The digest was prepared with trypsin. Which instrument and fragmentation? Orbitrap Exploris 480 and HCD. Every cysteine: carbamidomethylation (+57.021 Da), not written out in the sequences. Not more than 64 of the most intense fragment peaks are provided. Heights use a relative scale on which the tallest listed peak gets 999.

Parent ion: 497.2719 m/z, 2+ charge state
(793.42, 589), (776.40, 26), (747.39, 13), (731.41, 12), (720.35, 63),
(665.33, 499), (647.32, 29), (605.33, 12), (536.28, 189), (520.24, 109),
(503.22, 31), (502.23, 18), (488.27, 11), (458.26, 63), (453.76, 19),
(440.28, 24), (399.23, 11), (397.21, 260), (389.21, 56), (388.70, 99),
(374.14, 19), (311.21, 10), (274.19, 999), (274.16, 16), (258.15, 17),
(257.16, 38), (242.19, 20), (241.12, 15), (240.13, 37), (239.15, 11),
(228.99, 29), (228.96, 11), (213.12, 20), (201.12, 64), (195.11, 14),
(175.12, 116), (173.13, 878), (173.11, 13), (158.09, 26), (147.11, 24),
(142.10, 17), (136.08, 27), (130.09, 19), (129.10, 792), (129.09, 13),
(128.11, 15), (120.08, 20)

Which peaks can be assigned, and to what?
175.12 [y1 +R], 274.19 [y2 +V], 536.28 [y4 +FD], 665.33 [y5 +E], 793.42 [y6 +K], 397.21 [y6++], 453.76 [y7++ +I], 201.12 [b2 +SI], 458.26 [b4 +KE], 605.33 [b5 +F], 720.35 [b6 +D], 158.09 [y1-NH3], 257.16 [y2-NH3], 647.32 [y5-H2O], 776.40 [y6-NH3], 388.70 [y6-NH3++], 311.21 [b3-H2O], 173.13 [a2], 488.27 [parent-H2O++], 240.13 [int(KE-H2O)], 242.19 [int(IK)], 258.15 [int(KE)], 520.24 [int(KEFD)], 120.08 [Imm-F]

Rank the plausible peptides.
SIKEFDVR
Chance of being right: 99%

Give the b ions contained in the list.
b2, b4, b5 and b6.

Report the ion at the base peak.
The signal at m/z 274.19 corresponds to y2, namely the last 2 residues (VR), charge 1+.